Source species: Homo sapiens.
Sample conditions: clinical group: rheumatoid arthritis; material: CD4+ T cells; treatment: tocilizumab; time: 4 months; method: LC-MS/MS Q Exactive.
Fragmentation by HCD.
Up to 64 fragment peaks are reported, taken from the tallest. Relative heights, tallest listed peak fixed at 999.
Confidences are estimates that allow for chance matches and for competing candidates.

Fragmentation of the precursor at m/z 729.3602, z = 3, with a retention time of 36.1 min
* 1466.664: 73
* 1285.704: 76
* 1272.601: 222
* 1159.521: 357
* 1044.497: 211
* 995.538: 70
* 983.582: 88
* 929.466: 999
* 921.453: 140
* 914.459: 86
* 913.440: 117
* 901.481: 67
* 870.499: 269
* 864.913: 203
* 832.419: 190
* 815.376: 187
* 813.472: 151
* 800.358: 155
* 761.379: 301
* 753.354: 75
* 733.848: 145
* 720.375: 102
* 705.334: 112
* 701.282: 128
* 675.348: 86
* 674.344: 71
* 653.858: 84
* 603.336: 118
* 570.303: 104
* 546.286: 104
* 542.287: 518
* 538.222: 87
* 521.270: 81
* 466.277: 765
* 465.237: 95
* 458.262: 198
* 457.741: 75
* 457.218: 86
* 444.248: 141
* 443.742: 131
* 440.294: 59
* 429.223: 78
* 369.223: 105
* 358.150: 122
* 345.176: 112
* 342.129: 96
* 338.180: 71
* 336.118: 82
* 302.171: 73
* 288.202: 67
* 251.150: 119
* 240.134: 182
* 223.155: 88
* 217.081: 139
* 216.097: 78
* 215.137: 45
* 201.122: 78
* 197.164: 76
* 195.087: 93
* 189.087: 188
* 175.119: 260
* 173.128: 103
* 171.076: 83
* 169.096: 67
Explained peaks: 175.119 -> y1; 546.286 -> y4; 674.344 -> y5; 761.379 -> y6; 832.419 -> y7; 929.466 -> y8; 465.237 -> y8 2+; 1044.497 -> y9; 1159.521 -> y10; 1272.601 -> y11; 705.334 -> y12 2+; 733.848 -> y13 2+; 815.376 -> y14 2+; 864.913 -> y15 2+; 921.453 -> y16 2+; 217.081 -> b2; 345.176 -> b3; 458.262 -> b4; 914.459 -> b8; 457.741 -> b8 2+; 189.087 -> a2; 169.096 -> int(PA); 195.087 -> int(GH); 216.097 -> int(SQ); 223.155 -> int(HL-CO); 251.150 -> int(HL); 358.150 -> int(YGH); 457.218 -> int(VYGH)
Possible identities: {"SEKIVYGHLDDPASQEIER": 0.99}
PTMs: none
Intensity explained: 52%
Backbone bonds with an ion: 15 of 18
Observed mass: 2185.059 Da